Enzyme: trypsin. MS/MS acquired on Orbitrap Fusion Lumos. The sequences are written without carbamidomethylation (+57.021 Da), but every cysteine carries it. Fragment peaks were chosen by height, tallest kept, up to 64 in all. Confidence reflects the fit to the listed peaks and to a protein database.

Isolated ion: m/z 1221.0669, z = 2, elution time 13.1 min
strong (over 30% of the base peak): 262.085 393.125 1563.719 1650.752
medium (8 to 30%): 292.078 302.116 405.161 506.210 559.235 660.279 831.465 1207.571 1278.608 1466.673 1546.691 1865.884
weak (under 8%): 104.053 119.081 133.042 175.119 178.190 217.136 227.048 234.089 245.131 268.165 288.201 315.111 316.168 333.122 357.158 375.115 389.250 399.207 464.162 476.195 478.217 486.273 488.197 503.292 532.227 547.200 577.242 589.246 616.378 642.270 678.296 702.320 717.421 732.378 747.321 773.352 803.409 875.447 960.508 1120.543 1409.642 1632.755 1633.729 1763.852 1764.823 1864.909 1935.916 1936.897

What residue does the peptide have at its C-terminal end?
Residue: arginine (R).

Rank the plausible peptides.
{"TCMIATISPGMASCENTLNTLR": 0.99}

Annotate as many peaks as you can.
{"immonium M": 104.053, "immonium C(cam)": 133.042, "y(1)": 175.119, "int. MI-CO": 217.136, "a(2)": 234.089, "int. MI": 245.131, "b(2)": 262.085, "y(2)": 288.201, "int. CM": 292.078, "int. MIA": 316.168, "int. PGMA": 357.158, "b(3)-H2O": 375.115, "y(3)": 389.250, "b(3)": 393.125, "int. CMI": 405.161, "int. CMIA": 476.195, "a(4)": 478.217, "b(4)-H2O": 488.197, "y(4)": 503.292, "b(4)": 506.210, "b(5)-H2O": 559.235, "b(5)": 577.242, "y(5)": 616.378, "b(6)-H2O": 660.279, "b(6)": 678.296, "y(6)": 717.421, "y(14)-H2O 2+": 773.352, "y(7)": 831.465, "y(8)": 960.508, "y(9)": 1120.543, "y(10)": 1207.571, "y(11)": 1278.608, "y(12)": 1409.642, "y(13)": 1466.673, "y(14)-NH3": 1546.691, "y(14)": 1563.719, "y(15)-H2O": 1632.755, "y(15)-NH3": 1633.729, "y(15)": 1650.752, "y(16)": 1763.852, "y(18)": 1935.916}

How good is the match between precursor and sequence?
That is an error of -1.1 ppm, since the calculated m/z is 1221.0682.

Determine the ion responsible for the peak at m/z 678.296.
The signal at m/z 678.296 corresponds to b(6), namely the first 6 residues (TCMIAT), charge 1+.

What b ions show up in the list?
b2, b3, b4, b5 and b6.